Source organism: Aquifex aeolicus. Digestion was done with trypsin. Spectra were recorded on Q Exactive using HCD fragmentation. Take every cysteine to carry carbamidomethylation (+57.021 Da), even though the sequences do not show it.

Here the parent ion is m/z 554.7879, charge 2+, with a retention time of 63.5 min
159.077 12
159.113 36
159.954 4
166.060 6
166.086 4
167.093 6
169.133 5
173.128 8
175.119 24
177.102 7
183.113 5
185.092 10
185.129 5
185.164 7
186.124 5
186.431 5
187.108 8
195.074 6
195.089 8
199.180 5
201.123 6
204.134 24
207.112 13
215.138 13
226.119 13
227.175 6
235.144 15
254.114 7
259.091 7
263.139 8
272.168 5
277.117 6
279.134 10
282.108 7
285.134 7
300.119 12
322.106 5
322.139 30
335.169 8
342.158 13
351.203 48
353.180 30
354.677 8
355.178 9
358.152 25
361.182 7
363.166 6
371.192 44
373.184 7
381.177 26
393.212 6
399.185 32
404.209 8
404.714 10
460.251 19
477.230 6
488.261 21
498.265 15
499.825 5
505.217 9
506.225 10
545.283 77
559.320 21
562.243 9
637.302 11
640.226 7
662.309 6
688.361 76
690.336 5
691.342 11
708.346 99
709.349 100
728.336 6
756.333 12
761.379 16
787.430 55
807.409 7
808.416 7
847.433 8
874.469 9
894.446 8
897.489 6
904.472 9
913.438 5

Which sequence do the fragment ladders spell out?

The precursor at m/z 554.7879, charge 2+, has a neutral mass of 1107.561 Da.

Beginning at water plus a proton (19.018), read the y ions from the C-terminus:
y1 175.119: +156.101 = R
y ion 361.182: +186.063 = possibly W, or A + D, or E + G
y ion 460.251: +99.069 = V
y ion 559.320: +99.069 = V
y ion 688.361: +129.041 = E
y ion 787.430: +99.069 = V
Intact peptide (MH+) less the final y ion: 321.14 = an open gap

Here is the b series, read from the N-terminus and starting from a proton (1.007):
b2 159.077: +158.070 = possibly A + S, or G + T
b3 322.139: +163.062 = Y

These singly charged ions give only part of the sequence: [158.070 Da]YVEVV[186.063 Da]R.

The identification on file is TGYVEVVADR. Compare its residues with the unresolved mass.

158.070 Da is TG, whose residues add up to 158.069.
186.063 Da is AD, whose residues add up to 186.064.
The whole peptide comes to 1107.556 Da, against 1107.561 measured.

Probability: 99%
Assigned peaks: y6 688.361 | y7 787.430 | b3 322.139 | y1 175.119 | y5 559.320 | y4 460.251 | b2 159.077 | y3 361.182